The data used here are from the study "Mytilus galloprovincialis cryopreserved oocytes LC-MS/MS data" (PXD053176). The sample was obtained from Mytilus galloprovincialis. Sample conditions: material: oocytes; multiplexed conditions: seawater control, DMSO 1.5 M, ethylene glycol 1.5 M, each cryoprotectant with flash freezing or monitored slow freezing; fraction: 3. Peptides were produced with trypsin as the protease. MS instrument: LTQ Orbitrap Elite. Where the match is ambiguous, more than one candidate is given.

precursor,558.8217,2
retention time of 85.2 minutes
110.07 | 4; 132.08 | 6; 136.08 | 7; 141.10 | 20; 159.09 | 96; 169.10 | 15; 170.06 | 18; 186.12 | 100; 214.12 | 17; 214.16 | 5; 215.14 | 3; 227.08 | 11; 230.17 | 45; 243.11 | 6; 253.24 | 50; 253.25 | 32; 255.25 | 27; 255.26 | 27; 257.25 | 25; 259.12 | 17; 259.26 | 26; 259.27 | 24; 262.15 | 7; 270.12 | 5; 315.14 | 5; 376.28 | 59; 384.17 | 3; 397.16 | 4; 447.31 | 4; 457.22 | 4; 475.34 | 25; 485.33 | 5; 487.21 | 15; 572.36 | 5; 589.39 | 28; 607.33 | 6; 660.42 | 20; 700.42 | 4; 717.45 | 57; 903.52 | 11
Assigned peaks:
376.28 → y1
475.34 → y2
589.39 → y3
660.42 → y4
717.45 → y5
903.52 → y6
214.12 → b2
457.22 → b4
572.36 → y3-NH3
700.42 → y5-NH3
186.12 → a2
243.11 → internal-GAN
315.14 → internal-WGA
159.09 → imm W
230.17 → intact tag
Peptide matches:
1) NVWGANVK(+229.16) (confident)
Elemental formula: C48[13C]4H82N13[15N]O13; Precursor mass error: -0.2 ppm; Bond coverage: 6 of 7; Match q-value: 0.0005; Residues whose order the peaks leave open: N1-V2